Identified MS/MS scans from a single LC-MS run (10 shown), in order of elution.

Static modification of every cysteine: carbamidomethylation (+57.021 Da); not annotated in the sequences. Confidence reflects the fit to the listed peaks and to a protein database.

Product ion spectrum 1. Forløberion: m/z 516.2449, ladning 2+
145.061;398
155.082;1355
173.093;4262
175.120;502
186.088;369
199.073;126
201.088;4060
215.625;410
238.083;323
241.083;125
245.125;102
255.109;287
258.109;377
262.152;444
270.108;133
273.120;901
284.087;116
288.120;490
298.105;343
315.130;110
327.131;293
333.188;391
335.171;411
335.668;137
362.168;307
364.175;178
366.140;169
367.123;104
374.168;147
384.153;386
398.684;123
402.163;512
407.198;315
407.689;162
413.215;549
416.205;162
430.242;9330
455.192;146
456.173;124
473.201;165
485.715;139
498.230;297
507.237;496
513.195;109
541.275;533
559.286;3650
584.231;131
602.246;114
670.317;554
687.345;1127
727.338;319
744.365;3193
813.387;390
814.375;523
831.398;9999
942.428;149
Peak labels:
- 145.06: int(SG)
- 173.09: a(2)
- 175.12: y(1)
- 186.09: int(GQ)
- 201.09: b(2)
- 245.13: y(2)-NH3
- 255.11: int(SGQ-H2O)
- 258.11: int(QE)
- 262.15: y(2)
- 270.11: b(3)-H2O
- 273.12: int(SGQ)
- 288.12: b(3)
- 315.13: int(GQE)
- 327.13: b(4)-H2O
- 333.19: y(3)
- 335.17: y(6)-H2O++
- 364.18: y(7)-NH3++
- 402.16: int(ESGQ)
- 407.20: y(8)-H2O++
- 407.69: y(8)-NH3++
- 413.22: y(4)-NH3
- 416.21: y(8)++
- 430.24: y(4)
- 455.19: b(5)-H2O
- 456.17: b(5)-NH3
- 473.20: b(5)
- 507.24: precursor-H2O++
- 541.28: y(5)-H2O
- 559.29: y(5)
- 584.23: b(6)-H2O
- 602.25: b(6)
- 670.32: y(6)-NH3
- 687.35: y(6)
- 727.34: y(7)-NH3
- 744.37: y(7)
- 813.39: y(8)-H2O
- 814.38: y(8)-NH3
- 831.40: y(8)
- 942.43: y(9)-H2O
ID: AESGQEPASR
Certainty: very strong, 99%
Formula: C40H66N14O18 | Matched intensity: 91% | Backbone bonds with an ion: 8 of 9 | Source protein: C-Jun-amino-terminal kinase-interacting protein 1 (MAPK8IP1, Q9UQF2) | Position in protein: 129-138 | Organism: Homo sapiens

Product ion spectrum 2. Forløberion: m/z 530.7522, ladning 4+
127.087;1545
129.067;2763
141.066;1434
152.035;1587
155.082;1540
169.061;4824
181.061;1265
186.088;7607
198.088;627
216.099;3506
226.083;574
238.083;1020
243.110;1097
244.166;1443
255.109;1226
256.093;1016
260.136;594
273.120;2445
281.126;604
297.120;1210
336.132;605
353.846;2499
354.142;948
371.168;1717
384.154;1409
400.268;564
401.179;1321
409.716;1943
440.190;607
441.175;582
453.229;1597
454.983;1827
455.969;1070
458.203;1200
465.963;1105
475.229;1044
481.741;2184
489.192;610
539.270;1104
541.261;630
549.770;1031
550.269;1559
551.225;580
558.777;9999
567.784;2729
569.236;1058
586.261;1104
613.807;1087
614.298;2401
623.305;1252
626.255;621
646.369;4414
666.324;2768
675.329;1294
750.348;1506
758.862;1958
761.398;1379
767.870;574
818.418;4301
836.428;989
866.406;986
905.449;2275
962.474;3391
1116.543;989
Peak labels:
- 127.09: int(GP-CO)
- 155.08: int(GP)
- 169.06: b(2)-NH3
- 186.09: b(2)
- 198.09: int(QS-H2O)
- 216.10: int(QS)
- 226.08: b(3)-NH3
- 243.11: b(3)
- 244.17: y(2)
- 255.11: int(GQS-H2O)
- 273.12: int(GQS)
- 354.14: b(4)-NH3
- 371.17: b(4)
- 400.27: y(3)
- 401.18: int(QGQS)
- 409.72: y(7)-H2O++
- 440.19: b(5)-H2O
- 441.18: b(5)-NH3
- 453.23: y(8)-H2O++
- 458.20: b(5)
- 481.74: y(9)-H2O++
- 539.27: y(10)++
- 558.78: y(11)-H2O++
- 567.78: y(11)++
- 569.24: b(6)-NH3
- 586.26: b(6)
- 623.31: y(12)-NH3++
- 626.26: b(7)-NH3
- 646.37: y(5)-H2O
- 666.32: y(13)-H2O++
- 675.33: y(13)++
- 758.86: y(15)-H2O++
- 761.40: y(6)-H2O
- 767.87: y(15)++
- 818.42: y(7)-H2O
- 836.43: y(7)
- 866.41: y(17)-H2O++
- 905.45: y(8)-H2O
- 962.47: y(9)-H2O
- 1116.54: y(11)-H2O
ID: GQGQSQGQSQGPGSGDTYRPK
Certainty: very strong, 99%
Formula: C85H134N30O34 | Matched intensity: 73% | Backbone bonds with an ion: 11 of 20 | Source protein: C-Jun-amino-terminal kinase-interacting protein 1 (MAPK8IP1, Q9UQF2) | Position in protein: 139-159 | Organism: Homo sapiens

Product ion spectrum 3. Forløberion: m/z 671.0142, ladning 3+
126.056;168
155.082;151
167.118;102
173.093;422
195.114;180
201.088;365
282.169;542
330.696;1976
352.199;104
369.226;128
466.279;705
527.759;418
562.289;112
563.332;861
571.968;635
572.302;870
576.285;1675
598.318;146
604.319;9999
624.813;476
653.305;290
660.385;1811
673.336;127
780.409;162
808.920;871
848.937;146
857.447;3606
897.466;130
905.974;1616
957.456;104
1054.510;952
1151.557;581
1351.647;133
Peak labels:
- 155.08: int(PG)
- 167.12: int(PP-CO)
- 173.09: a(2)
- 195.11: int(PP)
- 201.09: b(2)
- 282.17: y(5)++
- 330.70: y(6)++
- 352.20: y(3)-NH3
- 369.23: y(3)
- 466.28: y(4)
- 563.33: y(5)
- 571.97: y(17)+++
- 572.30: y(17)+++ isotope
- 604.32: y(18)+++
- 660.39: y(6)
- 780.41: y(15)++
- 808.92: y(16)++
- 848.94: y(17)-NH3++
- 857.45: y(17)++
- 897.47: y(18)-NH3++
- 905.97: y(18)++
- 1351.65: b(14)
ID: AEPPGGGWRGSLGEPPPPPR
Certainty: strong, 90%
Formula: C90H135N27O26 | Matched intensity: 83% | Backbone bonds with an ion: 8 of 19 | Source protein: C-Jun-amino-terminal kinase-interacting protein 1 (MAPK8IP1, Q9UQF2) | Position in protein: 345-364 | Organism: Homo sapiens

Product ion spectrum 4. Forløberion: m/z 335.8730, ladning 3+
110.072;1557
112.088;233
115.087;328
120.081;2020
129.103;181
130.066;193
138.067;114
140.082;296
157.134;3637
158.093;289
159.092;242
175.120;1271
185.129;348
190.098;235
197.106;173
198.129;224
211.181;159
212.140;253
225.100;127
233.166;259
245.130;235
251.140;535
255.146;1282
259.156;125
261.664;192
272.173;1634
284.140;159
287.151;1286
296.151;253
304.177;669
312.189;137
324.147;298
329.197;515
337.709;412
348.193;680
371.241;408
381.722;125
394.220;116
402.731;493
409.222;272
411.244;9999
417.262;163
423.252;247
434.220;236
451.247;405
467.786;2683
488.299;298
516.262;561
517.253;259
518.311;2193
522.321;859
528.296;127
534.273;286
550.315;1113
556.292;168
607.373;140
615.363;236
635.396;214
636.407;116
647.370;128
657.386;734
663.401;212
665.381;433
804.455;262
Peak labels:
- 112.09: imm R-NH3
- 120.08: imm F
- 157.13: a(2)
- 158.09: y(1)-NH3
- 175.12: y(1)
- 185.13: b(2)
- 255.15: y(2)-NH3
- 272.17: y(2)
- 304.18: int(FR)
- 329.20: y(5)-NH3++
- 337.71: y(5)++
- 371.24: y(3)
- 402.73: y(6)-NH3++
- 411.24: y(6)++
- 417.26: int(IFR)
- 451.25: int(FRF)
- 467.79: y(7)++
- 488.30: b(4)
- 518.31: y(4)
- 550.32: int(FRFV)
- 657.39: y(5)-NH3
- 804.46: y(6)-NH3
ID: AIFRFVPR
Certainty: very strong, 99%
Formula: C49H76N14O9 | Matched intensity: 71% | Backbone bonds with an ion: 7 of 7 | Source protein: C-Jun-amino-terminal kinase-interacting protein 1 (MAPK8IP1, Q9UQF2) | Position in protein: 495-502 | Organism: Homo sapiens

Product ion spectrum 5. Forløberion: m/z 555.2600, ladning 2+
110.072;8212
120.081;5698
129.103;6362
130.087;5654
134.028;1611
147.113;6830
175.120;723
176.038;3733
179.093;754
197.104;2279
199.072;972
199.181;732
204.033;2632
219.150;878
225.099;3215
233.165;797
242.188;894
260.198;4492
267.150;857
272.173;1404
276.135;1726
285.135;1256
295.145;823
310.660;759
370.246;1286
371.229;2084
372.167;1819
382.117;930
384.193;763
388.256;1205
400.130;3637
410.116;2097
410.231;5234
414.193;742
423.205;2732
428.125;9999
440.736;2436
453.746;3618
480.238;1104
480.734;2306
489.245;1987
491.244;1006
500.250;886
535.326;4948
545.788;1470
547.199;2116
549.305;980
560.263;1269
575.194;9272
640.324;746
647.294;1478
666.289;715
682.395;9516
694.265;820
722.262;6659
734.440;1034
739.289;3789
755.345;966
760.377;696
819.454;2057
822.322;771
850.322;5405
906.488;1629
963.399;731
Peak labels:
- 110.07: imm H
- 120.08: imm F
- 129.10: y(1)-H2O
- 130.09: y(1)-NH3
- 147.11: y(1)
- 197.10: int(SH-CO)
- 225.10: int(SH)
- 242.19: y(2)-H2O
- 260.20: y(2)
- 267.15: int(FF-CO)
- 276.14: int(FQ)
- 285.14: int(HF)
- 295.15: int(FF)
- 370.25: y(3)-H2O
- 371.23: y(3)-NH3
- 372.17: int(SHF)
- 388.26: y(3)
- 410.23: y(6)++
- 423.21: int(FFQ)
- 453.75: y(7)++
- 535.33: y(4)
- 560.26: int(HFFQ)
- 682.40: y(5)
- 819.45: y(6)
- 906.49: y(7)
ID: (+43.01)-CSHFFQLK
Certainty: strong, 90%
Formula: C50H72N14O13S | Matched intensity: 52% | Backbone bonds with an ion: 7 of 7 | Source protein: C-Jun-amino-terminal kinase-interacting protein 1 (MAPK8IP1, Q9UQF2) | Position in protein: 635-642 | Organism: Homo sapiens

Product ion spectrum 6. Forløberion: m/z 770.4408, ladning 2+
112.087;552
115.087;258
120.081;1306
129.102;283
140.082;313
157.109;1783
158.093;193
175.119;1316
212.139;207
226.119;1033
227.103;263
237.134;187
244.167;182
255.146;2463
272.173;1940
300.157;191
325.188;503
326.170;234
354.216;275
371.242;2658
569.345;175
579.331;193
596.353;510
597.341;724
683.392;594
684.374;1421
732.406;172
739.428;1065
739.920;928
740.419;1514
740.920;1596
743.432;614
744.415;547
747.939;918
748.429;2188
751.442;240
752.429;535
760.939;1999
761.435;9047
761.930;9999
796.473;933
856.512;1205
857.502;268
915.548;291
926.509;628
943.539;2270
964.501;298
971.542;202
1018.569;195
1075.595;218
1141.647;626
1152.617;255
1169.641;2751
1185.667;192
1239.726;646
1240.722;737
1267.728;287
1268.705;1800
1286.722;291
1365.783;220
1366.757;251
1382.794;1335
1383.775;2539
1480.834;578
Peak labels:
- 112.09: imm R-NH3
- 120.08: imm F
- 157.11: y(1)-H2O
- 158.09: y(1)-NH3
- 175.12: y(1)
- 227.10: int(PQ(+0.98))
- 237.13: b(2)-NH3
- 255.15: y(2)-NH3
- 272.17: y(2)
- 300.16: int(PTT)
- 354.22: y(3)-NH3
- 371.24: y(3)
- 569.35: b(5)
- 597.34: y(5)
- 683.39: b(6)
- 744.42: y(6)
- 761.44: precursor-H2O++
- 761.93: precursor-NH3++
- 796.47: b(7)
- 857.50: y(7)
- 915.55: a(8)
- 926.51: b(8)-NH3
- 943.54: b(8)
- 971.54: y(8)
- 1141.65: a(10)
- 1152.62: b(10)-NH3
- 1169.64: b(10)
- 1185.67: y(10)
- 1240.72: a(11)
- 1268.71: b(11)
- 1286.72: y(11)
- 1365.78: b(12)
- 1366.76: y(12)-NH3
- 1383.78: y(12)
ID: RPTTLNLFPQ(+0.98)VPR
Certainty: very strong, 99%
Formula: C70H114N20O19 | Matched intensity: 69% | Backbone bonds with an ion: 10 of 12 | Source protein: C-Jun-amino-terminal kinase-interacting protein 1 (MAPK8IP1, Q9UQF2) | Position in protein: 160-172 | Organism: Homo sapiens

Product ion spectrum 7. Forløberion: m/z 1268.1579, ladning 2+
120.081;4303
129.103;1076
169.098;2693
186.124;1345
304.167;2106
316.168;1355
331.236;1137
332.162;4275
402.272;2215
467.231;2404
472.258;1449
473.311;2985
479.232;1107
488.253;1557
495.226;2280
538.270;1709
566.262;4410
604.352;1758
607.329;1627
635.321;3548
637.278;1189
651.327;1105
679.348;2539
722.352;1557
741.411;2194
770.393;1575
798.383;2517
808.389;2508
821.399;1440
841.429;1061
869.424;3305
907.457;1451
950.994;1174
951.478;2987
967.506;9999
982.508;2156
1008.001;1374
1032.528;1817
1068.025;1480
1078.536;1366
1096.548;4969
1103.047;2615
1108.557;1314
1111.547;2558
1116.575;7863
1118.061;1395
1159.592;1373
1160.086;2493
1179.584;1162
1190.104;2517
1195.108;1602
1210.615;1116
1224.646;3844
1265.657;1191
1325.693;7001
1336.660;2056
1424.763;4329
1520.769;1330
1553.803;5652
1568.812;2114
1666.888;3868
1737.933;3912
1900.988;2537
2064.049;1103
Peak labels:
- 120.08: imm F
- 129.10: a(2)
- 169.10: int(PA)
- 304.17: b(3)
- 316.17: int(FPA)
- 331.24: y(3)
- 332.16: int(PAY)
- 402.27: y(4)
- 472.26: b(5)
- 473.31: y(5)
- 479.23: int(FPAY)
- 495.23: int(PAYY)
- 566.26: int(PAYYA)
- 604.35: y(6)
- 607.33: a(6)
- 635.32: b(6)
- 637.28: int(PEHMAA)
- 679.35: int(PAYYAI)
- 741.41: y(7)
- 770.39: a(7)
- 798.38: b(7)
- 841.43: a(8)
- 869.42: b(8)
- 950.99: y(17)++
- 967.51: y(9)
- 982.51: b(9)
- 1032.53: y(18)++
- 1078.54: y(10)-H2O
- 1096.55: y(10)
- 1103.05: b(20)++
- 1111.55: b(10)
- 1116.58: y(20)++
- 1159.59: b(21)++
- 1160.09: b(21)++ isotope
- 1190.10: y(21)++
- 1195.11: b(22)++
- 1210.62: b(11)
- 1224.65: y(11)
- 1325.69: y(12)
- 1424.76: y(13)
- 1553.80: y(14)
- 1568.81: b(14)
- 1666.89: y(15)
- 1737.93: y(16)
- 1900.99: y(17)
- 2064.05: y(18)
ID: GVFPAYYAIEVTKEPEHMAALAK
Certainty: very strong, 99%
Formula: C118H179N27O33S | Matched intensity: 82% | Backbone bonds with an ion: 19 of 22 | Source protein: C-Jun-amino-terminal kinase-interacting protein 1 (MAPK8IP1, Q9UQF2) | Position in protein: 537-559 | Organism: Homo sapiens

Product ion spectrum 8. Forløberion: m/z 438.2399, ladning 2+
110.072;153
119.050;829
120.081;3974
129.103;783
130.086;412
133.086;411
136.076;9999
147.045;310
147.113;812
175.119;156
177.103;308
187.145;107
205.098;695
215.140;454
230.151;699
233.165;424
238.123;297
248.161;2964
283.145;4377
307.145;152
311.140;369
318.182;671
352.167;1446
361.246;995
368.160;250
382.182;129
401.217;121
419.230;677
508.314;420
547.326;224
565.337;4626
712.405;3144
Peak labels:
- 120.08: imm F
- 129.10: y(1)-H2O
- 130.09: y(1)-NH3
- 136.08: imm Y
- 147.11: y(1)
- 177.10: int(FG-CO)
- 187.15: int(IT-CO)
- 205.10: int(FG)
- 215.14: int(IT)
- 230.15: y(2)-H2O
- 248.16: y(2)
- 283.15: a(2)
- 311.14: b(2)
- 318.18: int(GFI)
- 352.17: int(FGF)
- 361.25: y(3)
- 368.16: b(3)
- 419.23: int(GFIT)
- 508.31: y(4)
- 547.33: y(5)-H2O
- 565.34: y(5)
- 712.41: y(6)
ID: YFGFITK
Certainty: very strong, 99%
Formula: C45H62N8O10 | Matched intensity: 93% | Backbone bonds with an ion: 6 of 6

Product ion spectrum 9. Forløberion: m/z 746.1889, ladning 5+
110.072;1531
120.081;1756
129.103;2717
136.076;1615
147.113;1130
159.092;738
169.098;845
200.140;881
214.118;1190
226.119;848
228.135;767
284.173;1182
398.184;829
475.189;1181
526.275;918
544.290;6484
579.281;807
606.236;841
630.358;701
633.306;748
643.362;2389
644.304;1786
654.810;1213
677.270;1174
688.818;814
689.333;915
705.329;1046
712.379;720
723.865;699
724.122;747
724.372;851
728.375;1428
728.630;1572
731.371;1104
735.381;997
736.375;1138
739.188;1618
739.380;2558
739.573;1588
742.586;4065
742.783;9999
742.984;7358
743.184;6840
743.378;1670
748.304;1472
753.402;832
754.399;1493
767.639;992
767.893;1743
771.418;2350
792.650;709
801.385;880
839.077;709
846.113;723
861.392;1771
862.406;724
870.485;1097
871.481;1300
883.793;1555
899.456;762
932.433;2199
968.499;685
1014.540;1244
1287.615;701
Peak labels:
- 110.07: imm H
- 120.08: imm F
- 129.10: y(1)-H2O
- 136.08: imm Y
- 147.11: y(1)
- 159.09: imm W
- 200.14: int(AK)
- 228.14: int(VQ)
- 284.17: y(2)
- 398.18: int(PYH)
- 526.28: y(4)-H2O
- 544.29: y(4)
- 606.24: b(5)-H2O
- 643.36: y(5)
- 677.27: b(6)-H2O
- 688.82: b(13)-H2O++
- 742.59: precursor-H2O^5
- 742.78: precursor-NH3^5
- 742.98: precursor-NH3^5 isotope
- 743.18: precursor-NH3^5 2nd isotope
- 743.38: precursor-NH3^5 3rd isotope
- 748.30: b(7)-H2O
- 771.42: y(6)
- 861.39: b(8)-H2O
- 870.49: y(7)
- 883.79: y(22)+++
- 932.43: b(9)-H2O
- 1014.54: y(9)
ID: EPEHMAALAKNSDWVDQFRVKFLGSVQVPYHK
Certainty: strong, 90%
Formula: C170H256N46O47S | Matched intensity: 64% | Backbone bonds with an ion: 8 of 31 | Source protein: C-Jun-amino-terminal kinase-interacting protein 1 (MAPK8IP1, Q9UQF2) | Position in protein: 550-581 | Organism: Homo sapiens

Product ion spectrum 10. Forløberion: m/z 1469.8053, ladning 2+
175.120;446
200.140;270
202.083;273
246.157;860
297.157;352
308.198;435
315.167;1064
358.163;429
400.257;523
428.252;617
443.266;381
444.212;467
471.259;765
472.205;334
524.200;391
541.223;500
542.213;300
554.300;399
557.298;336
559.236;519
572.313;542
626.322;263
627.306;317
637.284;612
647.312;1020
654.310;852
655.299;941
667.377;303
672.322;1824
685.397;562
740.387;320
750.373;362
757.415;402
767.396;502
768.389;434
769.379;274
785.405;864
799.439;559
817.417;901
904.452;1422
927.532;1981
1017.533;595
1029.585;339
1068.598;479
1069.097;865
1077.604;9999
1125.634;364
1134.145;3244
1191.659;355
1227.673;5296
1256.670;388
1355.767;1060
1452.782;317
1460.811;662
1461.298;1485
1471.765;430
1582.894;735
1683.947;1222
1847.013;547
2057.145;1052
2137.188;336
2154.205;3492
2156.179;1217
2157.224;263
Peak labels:
- 175.12: y(1)
- 202.08: int(SN)
- 246.16: y(2)
- 297.16: b(3)-H2O
- 308.20: int(LPP)
- 315.17: b(3)
- 358.16: int(IED)
- 400.26: a(4)
- 428.25: b(4)
- 444.21: int(SNIE)
- 471.26: int(PPLY)
- 472.21: int(NIED)
- 557.30: b(5)
- 572.31: int(PPLYT)
- 647.31: y(6)
- 654.31: b(6)-H2O
- 655.30: b(6)-NH3
- 672.32: b(6)
- 685.40: int(PPLYTL)
- 757.42: a(7)
- 767.40: b(7)-H2O
- 785.41: b(7)
- 817.42: y(8)
- 904.45: y(9)
- 1017.53: y(10)
- 1068.60: y(20)-H2O++
- 1069.10: y(20)-NH3++
- 1077.60: y(20)++
- 1125.63: y(21)-NH3++
- 1134.15: y(21)++
- 1191.66: y(22)++
- 1227.67: y(12)
- 1355.77: y(13)
- 1460.81: precursor-H2O++
- 1461.30: precursor-NH3++
- 1582.89: y(15)
- 1683.95: y(16)
- 1847.01: y(17)
- 2057.15: y(19)
- 2137.19: y(20)-NH3
- 2154.21: y(20)
ID: ISNIEDLPPLYTLNKPLLSGISNAEAR
Certainty: very strong, 99%
Formula: C131H216N34O42 | Matched intensity: 81% | Backbone bonds with an ion: 17 of 26 | Source protein: Double-stranded RNA-specific editase 1 (ADARB1, P78563) | Position in protein: 604-630 | Organism: Homo sapiens

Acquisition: This one is from Homo sapiens. enzyme=trypsin. Fragmentation mode: HCD.